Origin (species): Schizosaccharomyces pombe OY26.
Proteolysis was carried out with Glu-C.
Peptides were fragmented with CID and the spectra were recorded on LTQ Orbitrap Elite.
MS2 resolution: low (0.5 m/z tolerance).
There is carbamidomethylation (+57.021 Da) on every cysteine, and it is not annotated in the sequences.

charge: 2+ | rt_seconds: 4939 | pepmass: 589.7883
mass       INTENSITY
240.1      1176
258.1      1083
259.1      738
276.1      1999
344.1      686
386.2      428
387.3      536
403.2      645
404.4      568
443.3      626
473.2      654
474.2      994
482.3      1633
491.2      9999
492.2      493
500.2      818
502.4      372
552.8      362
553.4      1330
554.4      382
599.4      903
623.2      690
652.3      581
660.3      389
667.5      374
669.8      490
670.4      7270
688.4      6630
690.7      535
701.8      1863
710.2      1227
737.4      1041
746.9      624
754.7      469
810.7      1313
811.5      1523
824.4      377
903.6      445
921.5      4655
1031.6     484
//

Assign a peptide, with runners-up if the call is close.
ASVPSFVSQQE 99%

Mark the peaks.
mz,ion
240.1,b3-H2O+
258.1,b3+ or y2-H2O+
276.1,y2+
386.2,y3-H2O+
473.2,y4-H2O+
474.2,y4-NH3+
491.2,y4+
492.2,y4+ 13C
660.3,a7+
670.4,b7-H2O+
688.4,b7+
737.4,y6+
824.4,y7+
921.5,y8+
1031.6,b10+